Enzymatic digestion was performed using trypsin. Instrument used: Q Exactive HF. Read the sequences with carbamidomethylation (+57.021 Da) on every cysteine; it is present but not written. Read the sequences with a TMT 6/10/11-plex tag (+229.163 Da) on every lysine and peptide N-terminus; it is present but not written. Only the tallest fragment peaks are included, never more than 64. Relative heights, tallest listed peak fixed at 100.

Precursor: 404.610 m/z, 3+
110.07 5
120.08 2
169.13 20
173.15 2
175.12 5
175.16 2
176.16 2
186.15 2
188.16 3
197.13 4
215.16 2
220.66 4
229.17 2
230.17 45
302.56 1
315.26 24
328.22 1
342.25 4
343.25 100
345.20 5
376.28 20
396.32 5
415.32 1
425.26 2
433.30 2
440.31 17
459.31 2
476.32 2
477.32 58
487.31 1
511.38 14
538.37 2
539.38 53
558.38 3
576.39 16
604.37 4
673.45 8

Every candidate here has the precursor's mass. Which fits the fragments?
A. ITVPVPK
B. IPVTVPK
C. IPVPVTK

The answer is C. Matched b and y ion counts: 2 for A, 5 for B and 7 for C.

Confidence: 99%
Peak identities: 343.25 is b1, 477.32 is y2, 539.38 is b3, 230.17 is tag ion, 315.26 is a1, 169.13 is int PV-CO, 376.28 is y1, 440.31 is b2, 576.39 is y3, 511.38 is a3, 673.45 is y4, 197.13 is int PV, 558.38 is y3-H2O, 459.31 is y2-H2O, 328.22 is y4-H2O^2